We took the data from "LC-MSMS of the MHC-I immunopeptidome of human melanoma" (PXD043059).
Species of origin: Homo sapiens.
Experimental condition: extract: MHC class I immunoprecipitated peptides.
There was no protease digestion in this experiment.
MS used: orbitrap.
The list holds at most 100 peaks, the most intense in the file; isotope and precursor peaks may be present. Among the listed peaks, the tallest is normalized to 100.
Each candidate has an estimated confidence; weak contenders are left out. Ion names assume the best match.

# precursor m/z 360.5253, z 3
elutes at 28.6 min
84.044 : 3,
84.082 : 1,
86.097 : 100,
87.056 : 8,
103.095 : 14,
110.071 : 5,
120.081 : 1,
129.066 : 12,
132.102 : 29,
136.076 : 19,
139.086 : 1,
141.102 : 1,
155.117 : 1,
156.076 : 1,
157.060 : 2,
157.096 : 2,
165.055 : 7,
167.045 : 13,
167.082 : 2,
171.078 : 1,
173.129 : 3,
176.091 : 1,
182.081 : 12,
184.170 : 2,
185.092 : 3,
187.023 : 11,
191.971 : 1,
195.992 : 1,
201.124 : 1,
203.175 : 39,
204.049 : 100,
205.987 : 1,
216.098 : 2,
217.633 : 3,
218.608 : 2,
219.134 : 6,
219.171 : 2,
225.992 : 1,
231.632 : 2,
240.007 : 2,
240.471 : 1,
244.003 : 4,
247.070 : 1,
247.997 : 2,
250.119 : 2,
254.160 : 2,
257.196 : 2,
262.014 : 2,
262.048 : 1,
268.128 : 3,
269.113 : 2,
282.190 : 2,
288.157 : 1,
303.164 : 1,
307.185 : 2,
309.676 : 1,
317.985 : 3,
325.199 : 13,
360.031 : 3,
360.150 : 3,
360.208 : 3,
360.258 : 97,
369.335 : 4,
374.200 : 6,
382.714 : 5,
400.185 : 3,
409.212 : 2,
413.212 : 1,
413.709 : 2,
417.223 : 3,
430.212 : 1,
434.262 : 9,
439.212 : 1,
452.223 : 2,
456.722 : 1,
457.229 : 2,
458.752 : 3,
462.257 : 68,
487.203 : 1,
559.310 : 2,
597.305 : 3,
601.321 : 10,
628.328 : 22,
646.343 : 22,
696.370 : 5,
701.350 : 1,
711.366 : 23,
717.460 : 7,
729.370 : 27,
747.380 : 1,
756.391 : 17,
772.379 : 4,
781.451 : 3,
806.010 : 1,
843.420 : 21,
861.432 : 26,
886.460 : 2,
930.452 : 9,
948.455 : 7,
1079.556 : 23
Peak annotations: imm(L/I) = 86.097, imm(N) = 87.056, imm(H) = 110.071, y1 = 132.102, a2 = 141.102, int(PS-28) = 157.096, int(PS-18) = 167.082, int(PS) = 185.092, y2-18 = 201.124, int(TN) = 216.098, y2 = 219.134, b4^2+ = 231.632, int(PR) = 254.160, b3-18 = 307.185, b3 = 325.199, b7^2+ = 374.200, int(PSTN) = 400.185, a4 = 434.262, b4 = 462.257, b5 = 559.310, b6-18 = 628.328, b6 = 646.343, b8-18 = 843.420, b8 = 861.432, b9-18 = 930.452, precursor = 1079.556
Peptide matches:
- APRHPSTNSL | almost certain, 99%
Modifications: none
Elemental formula: C45H74N16O15
Monoisotopic mass: 1078.5520 Da
Bond coverage: 7 of 9
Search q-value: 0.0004
From protein: NADH dehydrogenase [ubiquinone] 1 alpha subcomplex assembly factor 4 (NDUFAF4, Q9P032)
Position in protein: 30-39
Protein's organism: Homo sapiens
Measured neutral mass: 1078.554 Da
Residues the ladder does not order: A1-R3